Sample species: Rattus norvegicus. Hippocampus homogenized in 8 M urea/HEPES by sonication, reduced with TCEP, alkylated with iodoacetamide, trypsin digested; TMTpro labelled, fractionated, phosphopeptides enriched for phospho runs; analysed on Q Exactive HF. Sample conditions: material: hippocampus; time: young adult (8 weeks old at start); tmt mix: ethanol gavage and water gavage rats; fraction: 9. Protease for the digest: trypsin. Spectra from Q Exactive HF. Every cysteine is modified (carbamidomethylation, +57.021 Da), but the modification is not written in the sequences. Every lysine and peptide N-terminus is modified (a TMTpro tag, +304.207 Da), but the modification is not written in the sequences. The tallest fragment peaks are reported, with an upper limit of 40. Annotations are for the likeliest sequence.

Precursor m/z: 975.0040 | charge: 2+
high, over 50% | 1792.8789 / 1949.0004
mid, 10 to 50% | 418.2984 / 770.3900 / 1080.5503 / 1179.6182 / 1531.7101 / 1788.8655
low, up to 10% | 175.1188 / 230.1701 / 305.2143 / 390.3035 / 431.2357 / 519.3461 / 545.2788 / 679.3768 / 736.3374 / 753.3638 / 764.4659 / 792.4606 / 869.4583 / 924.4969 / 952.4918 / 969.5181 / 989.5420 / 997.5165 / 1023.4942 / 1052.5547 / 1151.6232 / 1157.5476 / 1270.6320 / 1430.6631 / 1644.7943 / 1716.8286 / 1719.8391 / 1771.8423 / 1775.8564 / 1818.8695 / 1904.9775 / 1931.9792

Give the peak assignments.
175.1188: y1 +R, 431.2357: y4 +AAN, 545.2788: y5 +N, 770.3900: y7 +PQ, 869.4583: y8 +V, 997.5165: y9 +Q, 1157.5476: y10 +C, 1270.6320: y11 +L, 1430.6631: y12 +C, 1531.7101: y13 +T, 418.2984: b1 +I, 519.3461: b2 +T, 679.3768: b3 +C, 792.4606: b4 +L, 952.4918: b5 +C, 1080.5503: b6 +Q, 1179.6182: b7 +V, 753.3638: y7-NH3, 390.3035: a1, 764.4659: a4, 924.4969: a5, 1052.5547: a6, 1151.6232: a7, 1949.0004: precursor, 305.2143: tag ion

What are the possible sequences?
ITCLCQVPQNAANR
Probability correct: 0.99
Other possibilities: none

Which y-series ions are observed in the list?
y1, y4, y5, y7, y8, y9, y10, y11, y12 and y13.

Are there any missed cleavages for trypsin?
No missed cleavages.